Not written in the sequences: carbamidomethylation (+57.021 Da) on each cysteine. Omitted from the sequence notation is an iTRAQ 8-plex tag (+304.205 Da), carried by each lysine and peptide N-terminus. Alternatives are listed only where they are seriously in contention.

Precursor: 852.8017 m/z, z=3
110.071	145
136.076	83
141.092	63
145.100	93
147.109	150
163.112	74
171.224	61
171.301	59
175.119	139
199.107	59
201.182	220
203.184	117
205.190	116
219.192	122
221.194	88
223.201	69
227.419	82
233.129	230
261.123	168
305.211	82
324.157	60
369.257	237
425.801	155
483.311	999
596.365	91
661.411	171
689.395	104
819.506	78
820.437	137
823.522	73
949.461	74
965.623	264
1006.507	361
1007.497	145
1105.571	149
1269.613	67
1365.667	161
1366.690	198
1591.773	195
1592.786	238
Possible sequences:
#1 KLDPEPYVGEMSAATLAR [very high, 99%]
Mods: only the fixed ones
Theoretical neutral mass: 2555.3879 Da
Cleavages seen: 10 of 17
Neutral mass: 2555.383 Da
Peak annotations: {"136.076": "imm Y", "175.119": "y1", "233.129": "int PY-CO", "261.123": "int PY", "305.211": "whole tag", "324.157": "int PEP", "369.257": "b1^2", "425.801": "b2^2", "483.311": "b3^2", "596.365": "b5^2", "689.395": "y7", "820.437": "y8", "949.461": "y9", "965.623": "b3", "1006.507": "y10", "1105.571": "y11", "1365.667": "y13", "1591.773": "y15", "1592.786": "y15 isotope"}

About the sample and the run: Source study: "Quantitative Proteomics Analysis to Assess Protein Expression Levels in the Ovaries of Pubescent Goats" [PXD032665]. In terms of species, the sample is from Capra hircus. Recorded for this sample: strain: Anhui white goat; material: ovary; itraq mix: prepubertal and pubertal ovaries. Proteins were proteolysed with trypsin. Which instrument? Q Exactive HF.